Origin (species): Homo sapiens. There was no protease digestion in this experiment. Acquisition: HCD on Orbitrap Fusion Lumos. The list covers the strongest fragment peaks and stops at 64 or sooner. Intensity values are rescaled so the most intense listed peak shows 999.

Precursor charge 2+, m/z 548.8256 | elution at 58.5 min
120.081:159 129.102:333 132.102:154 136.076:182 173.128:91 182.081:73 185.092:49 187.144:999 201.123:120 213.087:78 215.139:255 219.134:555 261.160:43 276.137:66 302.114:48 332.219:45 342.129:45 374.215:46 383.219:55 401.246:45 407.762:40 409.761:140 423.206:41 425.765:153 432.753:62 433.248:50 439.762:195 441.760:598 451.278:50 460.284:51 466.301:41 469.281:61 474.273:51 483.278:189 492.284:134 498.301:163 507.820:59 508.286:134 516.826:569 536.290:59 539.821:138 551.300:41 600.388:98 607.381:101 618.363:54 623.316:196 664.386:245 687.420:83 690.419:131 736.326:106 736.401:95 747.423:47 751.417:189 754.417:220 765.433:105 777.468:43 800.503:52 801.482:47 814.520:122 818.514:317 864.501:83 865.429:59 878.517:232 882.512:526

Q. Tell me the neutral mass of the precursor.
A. The m/z less the proton mass (1.00728), all multiplied by 2, is 1095.637 Da.

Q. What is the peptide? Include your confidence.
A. TLKM(ox)KFLSL (confidence 99%)

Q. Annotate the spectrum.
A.
132.102 → y1
219.134 → y2
332.219 → y3
607.381 → y5
754.417 → y6
882.512 → y7
441.760 → y7 2+
498.301 → y8 2+
215.139 → b2
618.363 → b5
765.433 → b6
383.219 → b6 2+
878.517 → b7
439.762 → b7 2+
483.278 → b8 2+
201.123 → y2-H2O
690.419 → y6-CH4SO
736.401 → y6-H2O
818.514 → y7-CH4SO
864.501 → y7-H2O
409.761 → y7-CH4SO 2+
432.753 → y7-H2O 2+
433.248 → y7-NH3 2+
466.301 → y8-CH4SO 2+
747.423 → b6-H2O
374.215 → b6-H2O 2+
814.520 → b7-CH4SO
474.273 → b8-H2O 2+
187.144 → a2
516.826 → precursor-CH4SO 2+
539.821 → precursor-H2O 2+
261.160 → int(FL)
276.137 → int(KM(ox))
423.206 → int(M(ox)KF)
536.290 → int(M(ox)KFL)
551.300 → int(KM(ox)KF)
120.081 → imm F

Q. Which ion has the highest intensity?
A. The identity of the m/z 187.144 peak is a2: the first 2 residues (TL), charge 1+, minus CO.

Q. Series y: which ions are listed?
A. y1, y2, y3, y5, y6, y7 and y8.

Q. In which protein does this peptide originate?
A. Liver carboxylesterase 1 (CES1, P23141), residues 298 to 306.

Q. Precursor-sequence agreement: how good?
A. The error is +0.4 ppm, given a calculated m/z of 548.8254.